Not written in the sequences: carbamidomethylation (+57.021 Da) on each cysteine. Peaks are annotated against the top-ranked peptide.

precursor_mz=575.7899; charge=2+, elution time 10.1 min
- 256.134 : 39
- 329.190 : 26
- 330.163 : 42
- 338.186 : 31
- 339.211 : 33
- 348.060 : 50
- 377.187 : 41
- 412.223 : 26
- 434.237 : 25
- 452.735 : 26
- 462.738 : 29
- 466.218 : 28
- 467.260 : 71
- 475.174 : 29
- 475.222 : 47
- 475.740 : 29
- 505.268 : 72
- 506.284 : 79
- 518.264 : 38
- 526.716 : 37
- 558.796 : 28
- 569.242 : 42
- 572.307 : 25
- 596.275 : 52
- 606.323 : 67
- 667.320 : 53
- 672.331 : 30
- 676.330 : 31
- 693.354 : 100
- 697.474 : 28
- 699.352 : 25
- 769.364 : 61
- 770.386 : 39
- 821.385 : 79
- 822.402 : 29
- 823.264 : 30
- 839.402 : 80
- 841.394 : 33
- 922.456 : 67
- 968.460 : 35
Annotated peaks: y3-H2O 329.190 | b3 330.163 | y4 434.237 | y9-H2O^2 452.735 | y5 505.268 | y6 606.323 | y7-NH3 676.330 | y7 693.354 | y9 922.456
Potential peptides: {"DLTQSTASTAR": 0.99}
PTMs: none; Monoisotopic mass: 1149.5626 Da; Precursor error: +2.3 ppm; Intensity explained: 26%; Backbone bonds with an ion: 6 of 10

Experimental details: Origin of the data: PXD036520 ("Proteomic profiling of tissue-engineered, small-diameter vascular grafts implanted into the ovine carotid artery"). The sample analysed here came from Ovis aries. Digestion enzyme: trypsin. What were the spectra measured on? timsTOF Pro.